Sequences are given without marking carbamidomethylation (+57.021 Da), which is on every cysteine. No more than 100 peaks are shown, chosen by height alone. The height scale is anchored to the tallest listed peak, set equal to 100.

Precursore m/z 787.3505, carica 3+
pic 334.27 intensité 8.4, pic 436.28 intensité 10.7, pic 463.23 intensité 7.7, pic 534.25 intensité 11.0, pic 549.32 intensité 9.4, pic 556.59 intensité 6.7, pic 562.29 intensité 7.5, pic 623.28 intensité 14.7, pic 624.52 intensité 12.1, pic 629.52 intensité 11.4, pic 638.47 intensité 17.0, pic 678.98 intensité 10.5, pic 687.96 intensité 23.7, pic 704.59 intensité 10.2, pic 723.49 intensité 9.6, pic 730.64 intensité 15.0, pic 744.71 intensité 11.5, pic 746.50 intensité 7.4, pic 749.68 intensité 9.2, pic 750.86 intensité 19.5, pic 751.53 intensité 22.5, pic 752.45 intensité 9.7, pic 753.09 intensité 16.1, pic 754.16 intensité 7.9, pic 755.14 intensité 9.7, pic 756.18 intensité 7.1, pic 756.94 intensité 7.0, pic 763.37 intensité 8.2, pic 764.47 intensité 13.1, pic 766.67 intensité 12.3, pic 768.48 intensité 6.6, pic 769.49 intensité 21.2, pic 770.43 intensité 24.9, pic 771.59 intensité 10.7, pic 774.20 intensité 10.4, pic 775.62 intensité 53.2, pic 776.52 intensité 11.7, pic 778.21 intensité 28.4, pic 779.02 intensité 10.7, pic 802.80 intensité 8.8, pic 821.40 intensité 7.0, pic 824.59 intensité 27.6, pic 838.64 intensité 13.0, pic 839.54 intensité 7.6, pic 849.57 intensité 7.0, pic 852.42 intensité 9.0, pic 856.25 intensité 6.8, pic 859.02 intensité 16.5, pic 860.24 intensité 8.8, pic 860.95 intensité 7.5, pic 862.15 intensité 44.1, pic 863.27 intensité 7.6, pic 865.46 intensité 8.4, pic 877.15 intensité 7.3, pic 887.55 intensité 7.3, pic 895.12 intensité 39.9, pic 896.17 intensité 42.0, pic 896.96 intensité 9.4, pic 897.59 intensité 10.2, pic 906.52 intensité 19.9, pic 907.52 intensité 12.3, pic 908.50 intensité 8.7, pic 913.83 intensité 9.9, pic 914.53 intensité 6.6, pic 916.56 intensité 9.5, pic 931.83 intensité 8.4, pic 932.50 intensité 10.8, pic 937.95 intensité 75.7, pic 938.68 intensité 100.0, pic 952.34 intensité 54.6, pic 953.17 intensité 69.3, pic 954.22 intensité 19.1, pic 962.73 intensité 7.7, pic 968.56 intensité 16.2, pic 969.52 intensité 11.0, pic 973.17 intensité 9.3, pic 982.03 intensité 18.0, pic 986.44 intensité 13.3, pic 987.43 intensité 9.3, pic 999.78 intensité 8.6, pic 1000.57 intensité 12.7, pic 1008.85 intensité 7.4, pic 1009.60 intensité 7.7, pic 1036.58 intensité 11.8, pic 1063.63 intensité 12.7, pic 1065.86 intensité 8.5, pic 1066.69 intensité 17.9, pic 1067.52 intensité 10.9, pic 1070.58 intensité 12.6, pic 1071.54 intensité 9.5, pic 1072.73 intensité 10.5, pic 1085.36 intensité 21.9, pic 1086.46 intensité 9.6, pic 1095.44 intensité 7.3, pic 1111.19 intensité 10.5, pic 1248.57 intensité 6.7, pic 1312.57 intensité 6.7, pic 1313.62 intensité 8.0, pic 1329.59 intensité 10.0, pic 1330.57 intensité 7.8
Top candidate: TDYDQYSIVYSCTNTLFNR, very likely
Formula: C103H150N26O36S
Error: -5.5 ppm
Share of listed intensity explained: 14%
Marked peaks: 436.28 = y3, 549.32 = y4, 623.28 = b5, 638.47 = y10 2+, 687.96 = y11 2+, 744.71 = y12 2+, 746.50 = y6-H2O, 764.47 = y6, 865.46 = y7, 906.52 = b15 2+, 986.44 = b8, 987.43 = b8 13C, 1036.58 = b17 2+, 1072.73 = y17 2+, 1085.36 = b9, 1086.46 = b9 13C, 1248.57 = b10

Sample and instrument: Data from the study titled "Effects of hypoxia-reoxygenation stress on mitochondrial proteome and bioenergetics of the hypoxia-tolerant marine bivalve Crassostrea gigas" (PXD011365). Taxonomy: Magallana gigas. The sample: material: gill mitochondria; extract: phosphoprotein-enriched mitochondrial proteins. Proteolysis: trypsin. The fragment scans are low resolution (about ±0.5 m/z).